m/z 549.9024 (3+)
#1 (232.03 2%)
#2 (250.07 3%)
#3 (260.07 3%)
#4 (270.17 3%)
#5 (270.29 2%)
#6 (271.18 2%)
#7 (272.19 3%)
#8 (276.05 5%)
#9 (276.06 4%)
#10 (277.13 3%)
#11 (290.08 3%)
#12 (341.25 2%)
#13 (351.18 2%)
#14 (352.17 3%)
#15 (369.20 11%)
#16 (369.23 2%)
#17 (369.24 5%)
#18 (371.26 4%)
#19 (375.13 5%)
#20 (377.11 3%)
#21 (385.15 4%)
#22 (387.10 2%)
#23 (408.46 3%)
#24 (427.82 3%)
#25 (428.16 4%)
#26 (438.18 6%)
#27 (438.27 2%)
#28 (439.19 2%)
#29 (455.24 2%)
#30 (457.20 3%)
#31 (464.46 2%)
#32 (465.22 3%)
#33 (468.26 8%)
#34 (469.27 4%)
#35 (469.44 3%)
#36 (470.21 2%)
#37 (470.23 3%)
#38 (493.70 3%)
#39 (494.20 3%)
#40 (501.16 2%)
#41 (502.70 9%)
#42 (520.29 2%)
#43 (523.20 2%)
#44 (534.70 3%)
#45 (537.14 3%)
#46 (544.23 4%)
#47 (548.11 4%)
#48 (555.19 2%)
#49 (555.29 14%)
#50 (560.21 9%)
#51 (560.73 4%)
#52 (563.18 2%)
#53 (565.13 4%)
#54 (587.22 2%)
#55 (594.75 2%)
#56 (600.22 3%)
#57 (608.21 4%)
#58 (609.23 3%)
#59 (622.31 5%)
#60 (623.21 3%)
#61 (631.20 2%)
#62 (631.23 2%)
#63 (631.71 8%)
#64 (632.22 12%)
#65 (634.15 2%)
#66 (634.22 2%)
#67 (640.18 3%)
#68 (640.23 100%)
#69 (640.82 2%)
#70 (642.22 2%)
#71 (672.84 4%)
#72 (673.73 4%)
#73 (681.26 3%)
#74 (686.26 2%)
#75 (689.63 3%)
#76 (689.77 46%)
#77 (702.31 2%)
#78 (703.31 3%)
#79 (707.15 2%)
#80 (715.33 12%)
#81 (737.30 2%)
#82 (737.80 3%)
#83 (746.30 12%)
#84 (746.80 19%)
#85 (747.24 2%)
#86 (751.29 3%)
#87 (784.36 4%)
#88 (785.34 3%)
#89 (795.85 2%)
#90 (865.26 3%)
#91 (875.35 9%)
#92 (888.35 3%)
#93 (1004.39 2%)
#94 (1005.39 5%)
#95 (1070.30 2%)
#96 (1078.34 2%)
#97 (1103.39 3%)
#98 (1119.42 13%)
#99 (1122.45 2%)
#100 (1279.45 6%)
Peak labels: C(+57.02)D internal = 276.06 | a4 = 341.25 | y2-H2O = 351.18 | y2-NH3 = 352.17 | y2 = 369.20 | b4 = 369.24 | VC(+57.02)D internal = 375.13 | y6^2 = 438.18 | y3 = 468.26 | y7-H2O^2 = 493.70 | y7-H2O^2 M+1 = 494.20 | y7^2 = 502.70 | EC(+57.02)C(+57.02)S internal = 537.14 | parent-NH3^3 = 544.23 | y4 = 555.29 | y8^2 = 560.21 | C(+57.02)DEC(+57.02) internal = 565.13 | y9-H2O^2 = 631.23 | y9-NH3^2 = 631.71 | y9-NH3^2 M+1 = 632.22 | y9^2 = 640.23 | y10-NH3^2 = 681.26 | y10^2 = 689.77 | y5 = 715.33 | b12^2 = 737.30 | y11-NH3^2 = 737.80 | y11^2 = 746.30 | y11^2 M+1 = 746.80 | y12^2 = 795.85 | y6 = 875.35 | y7 = 1004.39 | y8 = 1119.42 | y9 = 1279.45
Assignment: GVLVC(+57.02)DEC(+57.02)C(+57.02)SVH(+57.02)R
ID confidence: 75%
Neutral mass: 1646.685 Da

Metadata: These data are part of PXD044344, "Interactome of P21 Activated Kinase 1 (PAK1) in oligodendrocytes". Sample source (organism): Rattus norvegicus. Recorded for this sample: material: primary oligodendrocyte culture cells; treatment: anti-PAK1 immunoprecipitation; time: 4 days in vitro; extract: PAK1 immunoprecipitate, in-gel trypsin digest. The proteins were cleaved with trypsin. Mass spectrometer used: timsTOF Pro.